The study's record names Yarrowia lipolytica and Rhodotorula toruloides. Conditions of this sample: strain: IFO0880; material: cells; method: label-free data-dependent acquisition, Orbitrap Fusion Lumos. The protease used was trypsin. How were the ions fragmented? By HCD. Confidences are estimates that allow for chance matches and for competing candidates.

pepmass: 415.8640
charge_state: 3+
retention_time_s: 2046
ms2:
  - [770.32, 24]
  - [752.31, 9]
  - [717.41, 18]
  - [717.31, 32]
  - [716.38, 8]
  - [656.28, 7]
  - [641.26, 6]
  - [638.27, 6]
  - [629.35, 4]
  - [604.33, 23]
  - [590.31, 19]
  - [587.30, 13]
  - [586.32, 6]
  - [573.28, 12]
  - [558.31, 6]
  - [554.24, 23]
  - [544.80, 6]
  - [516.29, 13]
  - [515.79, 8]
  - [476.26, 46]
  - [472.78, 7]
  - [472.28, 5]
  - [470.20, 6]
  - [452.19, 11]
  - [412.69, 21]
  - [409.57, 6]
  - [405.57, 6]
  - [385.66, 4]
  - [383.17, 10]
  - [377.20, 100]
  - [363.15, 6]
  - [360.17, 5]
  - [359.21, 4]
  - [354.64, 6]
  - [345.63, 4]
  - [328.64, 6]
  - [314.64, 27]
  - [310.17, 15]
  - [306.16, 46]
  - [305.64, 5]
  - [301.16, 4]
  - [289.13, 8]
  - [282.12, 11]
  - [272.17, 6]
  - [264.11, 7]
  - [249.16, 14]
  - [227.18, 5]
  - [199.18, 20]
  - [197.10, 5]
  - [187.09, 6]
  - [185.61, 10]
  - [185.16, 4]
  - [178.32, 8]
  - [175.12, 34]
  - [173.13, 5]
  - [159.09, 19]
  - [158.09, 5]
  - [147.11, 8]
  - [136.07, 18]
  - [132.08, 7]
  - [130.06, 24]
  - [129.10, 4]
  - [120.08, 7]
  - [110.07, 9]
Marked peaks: y3 377.20, y4 476.26, y2 306.16, y1 175.12, b7 770.32, imm W 159.09, y5 590.31, y5-NH3 573.28, b5-H2O 452.19, b3 282.12, b4 383.17, imm H 110.07, b7-H2O 752.31, y2-NH3 289.13, b6 656.28, b3-H2O 264.11, b6-H2O 638.27, b6²⁺ 328.64, b5 470.20, y1-NH3 158.09, y3-NH3 360.17, b7²⁺ 385.66
Peptide matches:
1. SGHTSWNVAMR 99%
Modifications: none
Explained intensity: 48%
Stretches of unproven order: S1-H3